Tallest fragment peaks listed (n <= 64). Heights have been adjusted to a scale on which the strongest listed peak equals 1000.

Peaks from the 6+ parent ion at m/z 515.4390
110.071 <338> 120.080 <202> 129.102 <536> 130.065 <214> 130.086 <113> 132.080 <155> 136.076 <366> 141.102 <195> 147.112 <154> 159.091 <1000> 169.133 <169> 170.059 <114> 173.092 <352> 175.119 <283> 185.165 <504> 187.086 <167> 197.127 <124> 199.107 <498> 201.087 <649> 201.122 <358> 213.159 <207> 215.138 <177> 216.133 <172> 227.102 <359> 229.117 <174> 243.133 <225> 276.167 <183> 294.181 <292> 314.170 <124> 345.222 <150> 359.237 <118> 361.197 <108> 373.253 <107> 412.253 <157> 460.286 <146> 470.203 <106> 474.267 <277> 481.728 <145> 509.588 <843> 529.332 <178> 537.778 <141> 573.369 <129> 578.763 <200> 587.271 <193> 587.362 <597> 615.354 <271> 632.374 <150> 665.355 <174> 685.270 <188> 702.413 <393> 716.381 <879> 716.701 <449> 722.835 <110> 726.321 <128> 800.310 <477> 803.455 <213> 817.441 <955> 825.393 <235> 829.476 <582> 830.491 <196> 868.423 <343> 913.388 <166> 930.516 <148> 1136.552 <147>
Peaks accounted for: 159.091 (imm. W), 129.102 (y1-H2O), 136.076 (imm. Y), 868.423 (y15++), 110.071 (imm. H), 529.332 (b5), 147.112 (y1), 1136.552 (y9), 130.086 (y1-NH3), 470.203 (y3)
Proposed sequence: KTLVSWPEPVSKPESASKPHGYVLC(cam)YK, possible
Probable co-eluting peptide: VLDELTLAR (2+), giving 175.119 (y1), 213.159 (b2), 359.237 (y3), 460.286 (y4), 573.369 (y5), 702.413 (y6), 817.441 (y7), 930.516 (y8)

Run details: Organism of origin: Mus musculus. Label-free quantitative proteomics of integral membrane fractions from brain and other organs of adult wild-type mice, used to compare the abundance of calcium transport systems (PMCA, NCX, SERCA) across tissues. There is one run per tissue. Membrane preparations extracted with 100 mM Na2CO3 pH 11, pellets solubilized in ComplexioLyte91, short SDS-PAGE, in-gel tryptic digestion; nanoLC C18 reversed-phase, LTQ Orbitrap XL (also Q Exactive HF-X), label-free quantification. The sample: genotype: wild type; material: spleen; extract: integral membrane fraction (carbonate-extracted); time: adult. The digesting enzyme was trypsin.